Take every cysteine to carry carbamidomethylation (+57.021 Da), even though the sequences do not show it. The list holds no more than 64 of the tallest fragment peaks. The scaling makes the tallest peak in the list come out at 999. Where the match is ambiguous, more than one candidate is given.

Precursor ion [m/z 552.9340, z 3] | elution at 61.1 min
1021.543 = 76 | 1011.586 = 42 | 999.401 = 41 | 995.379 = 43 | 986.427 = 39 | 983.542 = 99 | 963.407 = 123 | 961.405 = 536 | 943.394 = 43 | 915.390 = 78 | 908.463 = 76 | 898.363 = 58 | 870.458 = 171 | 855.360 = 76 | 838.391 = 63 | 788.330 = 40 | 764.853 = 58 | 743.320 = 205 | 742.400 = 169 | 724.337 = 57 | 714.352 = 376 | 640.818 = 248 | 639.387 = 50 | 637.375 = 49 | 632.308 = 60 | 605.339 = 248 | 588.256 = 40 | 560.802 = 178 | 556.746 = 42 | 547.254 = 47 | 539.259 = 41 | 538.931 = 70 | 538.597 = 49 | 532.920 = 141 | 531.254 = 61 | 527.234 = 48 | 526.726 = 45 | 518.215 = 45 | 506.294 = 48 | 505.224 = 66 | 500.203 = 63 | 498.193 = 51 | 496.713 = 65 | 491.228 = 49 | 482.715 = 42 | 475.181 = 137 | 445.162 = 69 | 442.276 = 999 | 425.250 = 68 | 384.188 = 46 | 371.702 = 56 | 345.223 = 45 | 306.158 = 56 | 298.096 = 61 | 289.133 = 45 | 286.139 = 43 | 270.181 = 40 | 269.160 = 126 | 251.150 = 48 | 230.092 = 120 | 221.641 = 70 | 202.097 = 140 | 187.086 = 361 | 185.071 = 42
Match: (carb)-WFCHIQHYPGIR (0.99)
Formula: C77H105N23O17S; Calculated monoisotopic mass: 1655.7780 Da; Cleavages seen: 9 of 11; Protein match: Eukaryotic translation elongation factor 1 epsilon-1 (EEF1E1, O43324); Residues: 145-156; Taxon: Homo sapiens; Observed mass: 1655.780 Da
Matched peaks: 202.10 -> a1; 221.64 -> y4++; 230.09 -> b1; 251.15 -> int. HI; 298.10 -> int. CH; 345.22 -> y3; 371.70 -> y6++; 425.25 -> y4-NH3; 442.28 -> y4; 445.16 -> int. FCH; 518.22 -> b7-NH3++; 526.73 -> b7++; 547.25 -> prec-NH3+++; 560.80 -> y9++; 605.34 -> y5; 632.31 -> y10-NH3++; 640.82 -> y10++; 714.35 -> y11++; 742.40 -> y6; 870.46 -> y7; 898.36 -> b6-NH3; 915.39 -> b6; 983.54 -> y8

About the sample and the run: Species sampled: Homo sapiens. Recorded for this sample: strain: BT-474; material: cultured breast cancer cells; extract: full proteome, hydrophilic strong anion exchange fractionation; fraction: 20. Enzyme used for proteolysis: trypsin. The method of fragmentation was HCD.